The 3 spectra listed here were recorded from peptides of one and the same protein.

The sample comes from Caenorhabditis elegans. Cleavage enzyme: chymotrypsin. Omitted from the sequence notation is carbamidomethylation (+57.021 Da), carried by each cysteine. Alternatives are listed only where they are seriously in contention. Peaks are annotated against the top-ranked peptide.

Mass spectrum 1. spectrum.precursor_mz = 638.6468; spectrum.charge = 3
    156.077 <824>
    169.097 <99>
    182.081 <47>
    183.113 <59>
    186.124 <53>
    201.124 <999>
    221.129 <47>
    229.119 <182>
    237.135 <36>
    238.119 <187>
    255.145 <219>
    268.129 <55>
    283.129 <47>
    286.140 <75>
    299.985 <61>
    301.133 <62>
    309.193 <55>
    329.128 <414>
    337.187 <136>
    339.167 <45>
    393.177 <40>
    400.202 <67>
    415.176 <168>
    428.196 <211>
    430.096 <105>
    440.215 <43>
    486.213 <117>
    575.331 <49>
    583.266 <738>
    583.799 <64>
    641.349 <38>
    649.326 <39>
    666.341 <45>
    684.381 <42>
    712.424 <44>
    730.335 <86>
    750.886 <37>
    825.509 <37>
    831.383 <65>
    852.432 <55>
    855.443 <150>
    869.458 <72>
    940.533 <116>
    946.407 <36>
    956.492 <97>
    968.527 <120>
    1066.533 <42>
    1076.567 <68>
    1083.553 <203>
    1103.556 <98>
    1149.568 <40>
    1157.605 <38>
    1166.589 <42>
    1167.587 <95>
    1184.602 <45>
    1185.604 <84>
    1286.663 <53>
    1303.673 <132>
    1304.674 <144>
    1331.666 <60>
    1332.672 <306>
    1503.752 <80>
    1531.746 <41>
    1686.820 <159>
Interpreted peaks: 156.08 (y1) | 255.15 (y2) | 415.18 (y3) | 486.21 (y4) | 583.27 (y5) | 730.34 (y6) | 831.38 (y7) | 946.41 (y8) | 229.12 (b2) | 286.14 (b3) | 684.38 (b6) | 869.46 (b8) | 968.53 (b9) | 1083.55 (b10) | 1184.60 (b11) | 1331.67 (b12) | 666.34 (b12^2) | 237.14 (y2-H2O) | 268.13 (b3-H2O) | 852.43 (b8-NH3) | 1066.53 (b10-NH3) | 1166.59 (b11-H2O) | 1167.59 (b11-NH3) | 583.80 (b11-H2O^2) | 201.12 (a2) | 940.53 (a9) | 1303.67 (a12) | 169.10 (internal-PA) | 329.13 (internal-PAC) | 428.20 (internal-PACV) | 1304.67 (a12+i)
Proposed sequence: DLGNKRANVDTFPACVH, probability 99%

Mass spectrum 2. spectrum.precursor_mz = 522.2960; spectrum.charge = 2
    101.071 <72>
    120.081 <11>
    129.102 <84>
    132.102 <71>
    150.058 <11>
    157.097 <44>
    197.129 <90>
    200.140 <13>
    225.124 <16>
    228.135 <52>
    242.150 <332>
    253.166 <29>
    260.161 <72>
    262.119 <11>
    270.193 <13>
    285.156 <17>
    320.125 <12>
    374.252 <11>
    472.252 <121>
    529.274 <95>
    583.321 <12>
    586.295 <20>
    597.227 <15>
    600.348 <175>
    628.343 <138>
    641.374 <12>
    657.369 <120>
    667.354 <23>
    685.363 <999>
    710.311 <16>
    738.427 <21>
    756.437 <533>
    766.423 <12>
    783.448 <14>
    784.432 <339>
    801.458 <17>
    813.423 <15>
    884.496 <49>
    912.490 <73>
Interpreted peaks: 132.10 (y1) | 260.16 (y2) | 270.19 (b2) | 472.25 (b4) | 529.27 (b5) | 628.34 (b6) | 685.36 (b7) | 784.43 (b8) | 912.49 (b9) | 242.15 (y2-H2O) | 253.17 (b2-NH3) | 667.35 (b7-H2O) | 766.42 (b8-H2O) | 600.35 (a6) | 657.37 (a7) | 756.44 (a8) | 884.50 (a9) | 129.10 (internal-GV-CO) | 157.10 (internal-GV) | 200.14 (internal-VQ-CO) | 228.14 (internal-VQ) | 285.16 (internal-GVQ) | 101.07 (immonium Q)
Proposed sequence: LRSDGVGVQL, probability 99%

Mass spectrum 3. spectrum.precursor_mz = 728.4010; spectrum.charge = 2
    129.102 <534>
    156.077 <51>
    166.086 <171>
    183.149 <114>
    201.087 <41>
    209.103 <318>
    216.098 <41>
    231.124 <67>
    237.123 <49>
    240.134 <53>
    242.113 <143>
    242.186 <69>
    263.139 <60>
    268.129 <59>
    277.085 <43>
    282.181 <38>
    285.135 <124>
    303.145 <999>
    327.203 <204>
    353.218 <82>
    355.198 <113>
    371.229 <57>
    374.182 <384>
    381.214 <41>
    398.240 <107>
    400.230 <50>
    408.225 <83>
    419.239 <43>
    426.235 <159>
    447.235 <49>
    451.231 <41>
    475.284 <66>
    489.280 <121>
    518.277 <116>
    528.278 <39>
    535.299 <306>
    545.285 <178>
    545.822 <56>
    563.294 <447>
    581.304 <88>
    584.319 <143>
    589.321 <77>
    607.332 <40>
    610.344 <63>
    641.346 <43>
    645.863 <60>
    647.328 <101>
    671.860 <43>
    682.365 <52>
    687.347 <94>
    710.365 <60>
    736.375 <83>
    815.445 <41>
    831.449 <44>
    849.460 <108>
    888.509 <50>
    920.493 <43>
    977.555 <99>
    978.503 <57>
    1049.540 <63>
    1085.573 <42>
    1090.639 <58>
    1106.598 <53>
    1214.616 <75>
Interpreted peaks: 166.09 (y1) | 237.12 (y2) | 687.35 (y6) | 815.45 (y7) | 408.23 (y7^2) | 1085.57 (y10) | 1214.62 (y11) | 671.86 (y12^2) | 242.19 (b2) | 371.23 (b3) | 977.56 (b9) | 489.28 (b9^2) | 1090.64 (b10) | 545.82 (b10^2) | 610.34 (b11^2) | 645.86 (b12^2) | 353.22 (b3-H2O) | 888.51 (b8-H2O)
Proposed sequence: IKEGNVKHAIEAF, probability 99%

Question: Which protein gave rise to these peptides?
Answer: Large ribosomal subunit protein uL16 (rpl-10L, Q09533).

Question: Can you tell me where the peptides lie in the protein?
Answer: DLGNKRANVDTFPACVH (35-51), IKEGNVKHAIEAF (140-152), LRSDGVGVQL (190-199).

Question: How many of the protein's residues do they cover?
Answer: 40 of 214 residues (19%).